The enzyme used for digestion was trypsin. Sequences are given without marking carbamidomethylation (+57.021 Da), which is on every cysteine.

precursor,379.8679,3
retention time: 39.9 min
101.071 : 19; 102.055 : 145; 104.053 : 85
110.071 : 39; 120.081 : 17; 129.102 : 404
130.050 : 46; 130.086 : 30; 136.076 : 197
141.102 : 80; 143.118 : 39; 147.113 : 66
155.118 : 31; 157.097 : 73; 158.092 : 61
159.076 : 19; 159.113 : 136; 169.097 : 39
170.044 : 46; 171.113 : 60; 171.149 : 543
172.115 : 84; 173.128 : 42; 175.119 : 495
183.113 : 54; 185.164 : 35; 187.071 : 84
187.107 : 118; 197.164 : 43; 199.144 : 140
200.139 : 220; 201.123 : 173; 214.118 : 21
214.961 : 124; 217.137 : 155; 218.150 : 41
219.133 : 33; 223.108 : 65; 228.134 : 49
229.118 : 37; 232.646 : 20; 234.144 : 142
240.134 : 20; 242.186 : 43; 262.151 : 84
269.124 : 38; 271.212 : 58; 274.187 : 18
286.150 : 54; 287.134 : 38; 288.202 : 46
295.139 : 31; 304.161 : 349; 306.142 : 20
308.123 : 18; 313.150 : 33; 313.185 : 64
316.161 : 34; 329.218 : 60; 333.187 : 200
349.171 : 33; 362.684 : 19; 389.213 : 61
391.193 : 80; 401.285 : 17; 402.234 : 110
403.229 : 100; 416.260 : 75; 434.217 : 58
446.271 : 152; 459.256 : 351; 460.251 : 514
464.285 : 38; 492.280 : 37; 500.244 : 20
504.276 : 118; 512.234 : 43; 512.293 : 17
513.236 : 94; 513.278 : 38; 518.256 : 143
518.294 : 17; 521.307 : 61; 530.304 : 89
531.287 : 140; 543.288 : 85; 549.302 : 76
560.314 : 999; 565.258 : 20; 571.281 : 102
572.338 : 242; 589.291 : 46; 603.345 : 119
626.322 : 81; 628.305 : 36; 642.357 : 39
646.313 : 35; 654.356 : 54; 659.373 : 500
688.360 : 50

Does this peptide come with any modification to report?
No, none.

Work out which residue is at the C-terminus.
Arginine, written R.

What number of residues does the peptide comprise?
Residues: 10.

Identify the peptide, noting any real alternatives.
KISYGEGVER (0.99)

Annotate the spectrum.
460.251 = y4, 175.119 = y1, 304.161 = y2, 136.076 = immonium Y, 102.055 = immonium E, 531.287 = b5-18, 571.281 = y5-18, 403.229 = y3, 549.302 = b5, 158.092 = y1-17, 521.307 = a5, 329.218 = b3, 286.150 = y2-18, 589.291 = y5, 242.186 = b2, 464.285 = a4, 287.134 = y2-17, 492.280 = b4, 628.305 = y6-18, 646.313 = y6, 308.123 = internal-SYG

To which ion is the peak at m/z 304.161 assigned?
m/z 304.161 represents y2, namely the last 2 residues (ER), charge 1+.

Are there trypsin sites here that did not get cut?
The enzyme failed to cut after K1, giving a count of 1.

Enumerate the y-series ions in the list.
y1, y2, y3, y4, y5 and y6.

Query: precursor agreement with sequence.
The calculated m/z comes out at 379.8681, for an error of -0.6 ppm.